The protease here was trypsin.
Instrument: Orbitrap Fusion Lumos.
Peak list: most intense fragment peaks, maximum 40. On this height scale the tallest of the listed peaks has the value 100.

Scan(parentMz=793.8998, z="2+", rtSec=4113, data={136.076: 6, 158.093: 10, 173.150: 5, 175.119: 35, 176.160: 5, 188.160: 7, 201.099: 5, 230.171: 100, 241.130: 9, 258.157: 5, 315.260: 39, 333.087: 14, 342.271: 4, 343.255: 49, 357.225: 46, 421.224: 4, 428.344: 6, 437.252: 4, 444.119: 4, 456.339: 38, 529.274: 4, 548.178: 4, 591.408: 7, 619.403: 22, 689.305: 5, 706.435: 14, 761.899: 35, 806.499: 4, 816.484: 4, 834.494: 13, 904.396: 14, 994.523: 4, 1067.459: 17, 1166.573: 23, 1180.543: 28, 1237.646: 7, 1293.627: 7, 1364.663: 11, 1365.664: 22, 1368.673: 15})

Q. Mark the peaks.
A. intact tag (230.17) | b1 (343.26) | y3-CH4SO (357.23) | a1 (315.26) | b2 (456.34) | precursor-CH4SO++ (761.90) | y1 (175.12) | y10-CH4SO (1180.54) | b8 (1166.57) | b3 (619.40) | y9-CH4SO (1067.46) | b4 (706.44) | y8-CH4SO (904.40) | int(C[Carbamidomethyl]GD) (333.09) | b5 (834.49) | y1-NH3 (158.09) | a3 (591.41) | imm. Y (136.08) | a2 (428.34) | y2-CH4SO (258.16) | y6-CH4SO (689.31) | y3 (421.22) | y5-CH4SO (529.27) | a5 (806.50) | b5-H2O (816.48) | b6 (994.52)

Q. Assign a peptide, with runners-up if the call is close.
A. [TMT6plex]-ILYSQC[Carbamidomethyl]GDVM[Oxidation]R [firm]

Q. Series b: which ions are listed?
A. b1, b2, b3, b4, b5, b6 and b8.

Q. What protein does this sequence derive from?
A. Myosin light polypeptide 6 (Myl6, Q60605), residues 27 to 37.